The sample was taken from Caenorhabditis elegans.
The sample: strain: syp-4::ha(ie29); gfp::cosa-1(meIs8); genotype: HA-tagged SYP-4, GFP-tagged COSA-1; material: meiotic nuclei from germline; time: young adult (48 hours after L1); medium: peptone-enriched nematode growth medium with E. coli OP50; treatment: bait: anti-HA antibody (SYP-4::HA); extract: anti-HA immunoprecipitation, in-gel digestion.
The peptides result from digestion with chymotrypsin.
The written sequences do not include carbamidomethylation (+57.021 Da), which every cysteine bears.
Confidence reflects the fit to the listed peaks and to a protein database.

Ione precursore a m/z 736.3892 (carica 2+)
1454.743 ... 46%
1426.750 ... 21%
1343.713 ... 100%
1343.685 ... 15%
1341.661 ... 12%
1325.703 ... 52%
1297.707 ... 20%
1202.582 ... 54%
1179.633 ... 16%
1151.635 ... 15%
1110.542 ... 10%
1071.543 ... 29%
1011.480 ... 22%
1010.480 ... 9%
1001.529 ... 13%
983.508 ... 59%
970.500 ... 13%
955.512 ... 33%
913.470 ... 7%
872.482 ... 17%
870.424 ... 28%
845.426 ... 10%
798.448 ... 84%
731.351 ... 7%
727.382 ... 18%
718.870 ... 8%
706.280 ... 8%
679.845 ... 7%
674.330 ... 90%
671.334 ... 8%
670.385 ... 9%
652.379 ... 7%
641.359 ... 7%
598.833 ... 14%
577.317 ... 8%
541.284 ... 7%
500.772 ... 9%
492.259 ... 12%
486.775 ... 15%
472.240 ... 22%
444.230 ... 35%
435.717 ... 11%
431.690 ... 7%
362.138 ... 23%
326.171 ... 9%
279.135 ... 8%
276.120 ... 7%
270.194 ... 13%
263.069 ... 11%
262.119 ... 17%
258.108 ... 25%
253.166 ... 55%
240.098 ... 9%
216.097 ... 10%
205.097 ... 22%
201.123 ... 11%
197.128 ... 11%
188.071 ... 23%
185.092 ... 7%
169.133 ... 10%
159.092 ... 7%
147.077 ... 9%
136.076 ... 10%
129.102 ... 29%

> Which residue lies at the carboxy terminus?
Glutamine (Q).

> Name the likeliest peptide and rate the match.
1) IRMTGDGRLPVEQ, 99%

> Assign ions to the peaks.
147.077 -> y1, 169.133 -> internal PV-CO, 197.128 -> internal PV, 253.166 -> b2-NH3, 258.108 -> y2-H2O, 270.194 -> b2, 276.120 -> y2, 326.171 -> internal PVE, 435.717 -> b8-NH3++, 444.230 -> b8++, 472.240 -> y4, 492.259 -> b9-NH3++, 500.772 -> b9++, 598.833 -> b11++, 671.334 -> y12-NH3++, 674.330 -> b6, 679.845 -> y12++, 727.382 -> precursor-H2O++, 731.351 -> b7, 798.448 -> y7, 870.424 -> b8-NH3, 913.470 -> y8, 970.500 -> y9, 983.508 -> b9-NH3, 1071.543 -> y10, 1179.633 -> b11-NH3, 1202.582 -> y11, 1297.707 -> a12, 1325.703 -> b12, 1341.661 -> y12-NH3

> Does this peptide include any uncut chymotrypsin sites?
Zero.

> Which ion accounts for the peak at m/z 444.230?
The ion b8++ accounts for m/z 444.230: the first 8 residues (IRMTGDGR), charge 2+.

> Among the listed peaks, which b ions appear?
b2, b6, b7, b8, b9, b11 and b12.

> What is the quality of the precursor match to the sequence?
Error +1.7 ppm vs. calculated m/z 736.3879.